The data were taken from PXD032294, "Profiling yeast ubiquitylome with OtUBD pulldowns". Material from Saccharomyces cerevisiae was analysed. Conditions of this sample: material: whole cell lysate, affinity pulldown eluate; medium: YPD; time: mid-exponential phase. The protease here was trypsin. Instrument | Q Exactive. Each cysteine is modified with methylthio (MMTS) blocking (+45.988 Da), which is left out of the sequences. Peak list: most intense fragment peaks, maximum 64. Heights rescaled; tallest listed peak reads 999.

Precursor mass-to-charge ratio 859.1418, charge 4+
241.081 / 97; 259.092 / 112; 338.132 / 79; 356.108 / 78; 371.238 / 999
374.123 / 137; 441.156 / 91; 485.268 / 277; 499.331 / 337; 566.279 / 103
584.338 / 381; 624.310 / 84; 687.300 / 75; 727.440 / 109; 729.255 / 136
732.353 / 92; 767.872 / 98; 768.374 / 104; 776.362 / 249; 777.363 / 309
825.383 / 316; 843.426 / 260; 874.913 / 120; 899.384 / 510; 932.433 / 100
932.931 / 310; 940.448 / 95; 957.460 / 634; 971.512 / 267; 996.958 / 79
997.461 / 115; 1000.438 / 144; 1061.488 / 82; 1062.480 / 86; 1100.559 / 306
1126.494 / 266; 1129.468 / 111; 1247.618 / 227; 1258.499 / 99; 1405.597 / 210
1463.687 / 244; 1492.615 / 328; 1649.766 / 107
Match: DKGAIVSGDNPEEEEDVDASEFEEDEVKPVR
P(correct): 99%
Calculated mass: 3432.5329 Da | Error: +1.5 ppm | Intensity explained: 64% | Cleavages seen: 17 of 30 | Protein: Phospholipid-transporting ATPase accessory subunit LEM3 (LEM3, P42838) | Position in protein: 17-47 | Neutral mass: 3432.538 Da
Labelled peaks: 371.238 = y3, 957.460 = b10, 584.338 = b6, 499.331 = y4, 825.383 = y14^2+, 1100.559 = y9, 485.268 = b5, 971.512 = y8, 843.426 = b9, 1463.687 = y12, 1247.618 = y10, 729.255 = int PEEEED, 874.913 = y15^2+, 997.461 = y17^2+ M+1, 259.092 = int EE, 727.440 = y6, 1649.766 = y14, 768.374 = y13^2+ M+1, 932.433 = y16^2+, 767.872 = y13^2+, 241.081 = int EE-H2O, 940.448 = b10-NH3, 732.353 = y12^2+, 624.310 = y10^2+, 1061.488 = y18^2+, 996.958 = y17^2+